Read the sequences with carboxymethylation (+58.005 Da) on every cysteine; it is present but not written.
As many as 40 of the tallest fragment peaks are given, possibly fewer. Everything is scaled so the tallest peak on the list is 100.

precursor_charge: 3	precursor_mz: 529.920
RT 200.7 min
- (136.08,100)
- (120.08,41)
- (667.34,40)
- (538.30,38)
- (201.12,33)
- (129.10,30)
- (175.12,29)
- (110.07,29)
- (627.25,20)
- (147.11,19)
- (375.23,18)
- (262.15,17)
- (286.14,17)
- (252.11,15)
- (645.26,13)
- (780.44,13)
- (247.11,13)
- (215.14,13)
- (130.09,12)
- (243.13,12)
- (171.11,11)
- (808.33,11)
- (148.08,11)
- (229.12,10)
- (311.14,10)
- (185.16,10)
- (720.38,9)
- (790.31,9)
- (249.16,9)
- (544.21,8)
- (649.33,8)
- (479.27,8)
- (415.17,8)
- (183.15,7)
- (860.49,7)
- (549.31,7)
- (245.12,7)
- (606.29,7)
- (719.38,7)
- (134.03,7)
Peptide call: HNYETYLEYISR (confidence 99%)
Mods: none
Molecular formula: C72H102N18O23
Calculated mass: 1586.7365 Da
Intensity explained: 62%
Bond coverage: 10 of 11
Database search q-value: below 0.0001
Precursor neutral mass: 1586.738 Da
Annotation:
175.12 → y(1)+
262.15 → y(2)+
375.23 → y(3)+
538.30 → y(4)+
667.34 → y(5)+
252.11 → b(2)+
415.17 → b(3)+
544.21 → b(4)+
645.26 → b(5)+
808.33 → b(6)+
245.12 → y(2)-NH3+
649.33 → y(5)-H2O+
627.25 → b(5)-H2O+
790.31 → b(6)-H2O+
201.12 → IS internal
215.14 → LE-CO internal
243.13 → LE internal
110.07 → Imm-H
136.08 → Imm-Y

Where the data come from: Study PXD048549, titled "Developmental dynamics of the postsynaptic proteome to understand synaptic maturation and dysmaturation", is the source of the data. Species in the dataset: Callithrix jacchus and Mus musculus. The sample: health: normal; time: adult; extract: postsynaptic density fraction. The protein sample was treated with trypsin for digestion. Acquired on Q Exactive HF-X with HCD.